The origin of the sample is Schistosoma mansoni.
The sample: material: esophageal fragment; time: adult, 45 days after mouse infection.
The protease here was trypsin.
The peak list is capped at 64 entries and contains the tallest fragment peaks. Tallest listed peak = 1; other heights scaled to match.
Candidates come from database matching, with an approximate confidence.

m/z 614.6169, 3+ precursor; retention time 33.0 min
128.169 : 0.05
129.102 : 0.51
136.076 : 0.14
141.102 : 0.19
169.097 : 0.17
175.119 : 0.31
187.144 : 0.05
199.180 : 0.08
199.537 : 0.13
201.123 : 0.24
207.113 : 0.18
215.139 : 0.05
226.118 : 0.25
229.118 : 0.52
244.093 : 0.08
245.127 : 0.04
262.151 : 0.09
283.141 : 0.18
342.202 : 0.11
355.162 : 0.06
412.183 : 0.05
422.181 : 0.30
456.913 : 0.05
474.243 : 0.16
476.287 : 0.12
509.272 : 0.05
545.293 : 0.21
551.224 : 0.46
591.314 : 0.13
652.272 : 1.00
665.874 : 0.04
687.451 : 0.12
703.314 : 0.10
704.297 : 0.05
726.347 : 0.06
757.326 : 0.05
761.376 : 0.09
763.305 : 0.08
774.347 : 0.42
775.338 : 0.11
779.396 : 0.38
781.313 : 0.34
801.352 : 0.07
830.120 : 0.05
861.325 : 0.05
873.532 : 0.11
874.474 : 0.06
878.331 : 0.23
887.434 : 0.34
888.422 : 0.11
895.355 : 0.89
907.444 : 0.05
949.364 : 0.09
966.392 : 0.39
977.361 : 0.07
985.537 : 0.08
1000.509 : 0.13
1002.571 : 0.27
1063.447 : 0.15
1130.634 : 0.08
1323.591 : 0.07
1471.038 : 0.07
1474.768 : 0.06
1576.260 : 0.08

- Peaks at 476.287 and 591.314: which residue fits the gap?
  They sit 115.027 apart, and that matches aspartate (D) (residue mass 115.027).

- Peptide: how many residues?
  16 residues long.

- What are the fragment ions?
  [(175.119, "y1 +R"), (262.151, "y2 +S"), (422.181, "y3 +C(cam)"), (551.224, "y4 +E"), (652.272, "y5 +T"), (781.313, "y6 +E"), (895.355, "y7 +N"), (966.392, "y8 +A"), (1063.447, "y9 +P"), (476.287, "b4"), (591.314, "b5 +D"), (779.396, "b7 +ST"), (474.243, "b9^2 +PA"), (245.127, "y2-NH3"), (763.305, "y6-H2O"), (878.331, "y7-NH3"), (949.364, "y8-NH3"), (761.376, "b7-H2O"), (207.113, "a2"), (141.102, "int PA-CO"), (169.097, "int PA"), (201.123, "int LD-CO"), (229.118, "int LD"), (244.093, "int NE"), (283.141, "int PAN"), (412.183, "int PANE")]

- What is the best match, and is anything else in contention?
  SFKLDSTPANETEC(cam)SR (almost certain, 99%)

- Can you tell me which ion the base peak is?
  The peak at m/z 652.272 is the ion y5, which here means the last 5 residues (TECSR), charge 1+.

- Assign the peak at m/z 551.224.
  m/z 551.224 is due to y4, that is, the last 4 residues (ECSR), charge 1+.